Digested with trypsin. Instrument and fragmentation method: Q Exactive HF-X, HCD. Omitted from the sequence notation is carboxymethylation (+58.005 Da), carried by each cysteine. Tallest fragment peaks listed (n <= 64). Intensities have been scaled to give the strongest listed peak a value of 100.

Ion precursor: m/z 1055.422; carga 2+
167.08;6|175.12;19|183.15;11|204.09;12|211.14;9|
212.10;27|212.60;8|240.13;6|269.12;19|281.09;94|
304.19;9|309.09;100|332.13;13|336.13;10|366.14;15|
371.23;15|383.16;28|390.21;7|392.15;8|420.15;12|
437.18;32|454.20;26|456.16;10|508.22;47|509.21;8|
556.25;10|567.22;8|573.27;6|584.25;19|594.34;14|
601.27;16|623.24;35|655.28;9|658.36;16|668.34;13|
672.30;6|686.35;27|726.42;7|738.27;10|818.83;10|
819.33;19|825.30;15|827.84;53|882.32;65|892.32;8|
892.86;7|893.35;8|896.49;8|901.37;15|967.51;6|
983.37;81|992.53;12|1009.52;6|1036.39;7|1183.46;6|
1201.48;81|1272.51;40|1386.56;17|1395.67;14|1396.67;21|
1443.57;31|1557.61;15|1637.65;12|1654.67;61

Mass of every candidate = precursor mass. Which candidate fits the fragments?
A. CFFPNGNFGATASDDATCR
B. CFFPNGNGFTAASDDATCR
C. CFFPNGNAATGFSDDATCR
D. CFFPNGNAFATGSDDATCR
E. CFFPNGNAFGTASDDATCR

The peptide is CFFPNGNAFATGSDDATCR (D).

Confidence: high
Peak assignments: {"175.12": "y1", "212.10": "PN internal", "269.12": "PNG internal", "281.09": "a2", "309.09": "b2", "336.13": "y2", "383.16": "PNGN internal", "437.18": "y3", "454.20": "PNGNA internal", "456.16": "b3", "508.22": "y4", "601.27": "PNGNAF internal", "623.24": "y5", "738.27": "y6", "818.83": "y16-H2O^2+", "819.33": "y16-NH3^2+", "825.30": "y7", "827.84": "y16^2+", "882.32": "y8", "892.32": "b8-NH3", "892.86": "y17-NH3^2+", "901.37": "y17^2+", "983.37": "y9", "1036.39": "y10-H2O", "1183.46": "y11-H2O", "1201.48": "y11", "1272.51": "y12", "1386.56": "y13", "1443.57": "y14", "1557.61": "y15", "1637.65": "y16-NH3", "1654.67": "y16"}